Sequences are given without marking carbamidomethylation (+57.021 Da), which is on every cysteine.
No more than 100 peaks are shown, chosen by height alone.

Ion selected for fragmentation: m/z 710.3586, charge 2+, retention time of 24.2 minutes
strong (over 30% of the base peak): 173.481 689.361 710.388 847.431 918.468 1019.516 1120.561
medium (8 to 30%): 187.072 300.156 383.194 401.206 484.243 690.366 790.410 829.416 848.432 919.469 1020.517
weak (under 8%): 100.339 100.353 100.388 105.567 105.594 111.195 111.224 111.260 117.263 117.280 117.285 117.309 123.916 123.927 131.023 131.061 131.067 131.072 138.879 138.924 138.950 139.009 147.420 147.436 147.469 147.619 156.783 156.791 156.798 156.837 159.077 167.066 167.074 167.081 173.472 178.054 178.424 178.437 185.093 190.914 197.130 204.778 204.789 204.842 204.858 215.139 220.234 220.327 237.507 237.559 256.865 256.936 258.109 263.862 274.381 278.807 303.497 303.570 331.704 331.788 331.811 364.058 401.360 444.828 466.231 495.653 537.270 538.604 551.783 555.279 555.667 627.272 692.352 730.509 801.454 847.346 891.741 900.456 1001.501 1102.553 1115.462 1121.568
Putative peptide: DALTTAGTPTTAGSR
Assignment confidence: 99%
Modifications: none
Molecular formula: C57H98N18O24
Theoretical neutral mass: 1418.7001 Da
Mass error: +1.8 ppm
Explained intensity: 58%
Bonds covered: 7 of 14
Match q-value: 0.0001
Source protein: Glutamyl-tRNA(Gln) amidotransferase subunit A (gatA, Q72DX1)
Peak assignments:
  159.08 a2
  187.07 b2
  197.13 internal LT-18
  215.14 internal LT
  300.16 b3
  383.19 b4-18
  401.21 b4
  484.24 b5-18
  551.78 y12-18^2
  555.28 b6-18
  689.36 y7
  690.37 y7 isotope
  790.41 y8
  829.42 y9-18
  847.43 y9
  848.43 y9 isotope
  900.46 y10-18
  918.47 y10
  919.47 y10 isotope
  1001.50 y11-18
  1019.52 y11
  1020.52 y11 isotope
  1102.55 y12-18
  1120.56 y12
  1121.57 y12 isotope

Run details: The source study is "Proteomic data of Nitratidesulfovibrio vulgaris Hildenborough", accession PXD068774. This sample is of Nitratidesulfovibrio vulgaris str. Hildenborough origin. The sample: strain: Hildenborough DSM 644; material: whole cell pellet; treatment: no sulfamethoxazole; dose: 0 µM; medium: hydrogen, acetate, sulfate; time: day 31, late stationary phase; extract: tryptic digest of crude extract. Digested with trypsin. Instrument = Orbitrap Fusion; fragmentation = HCD.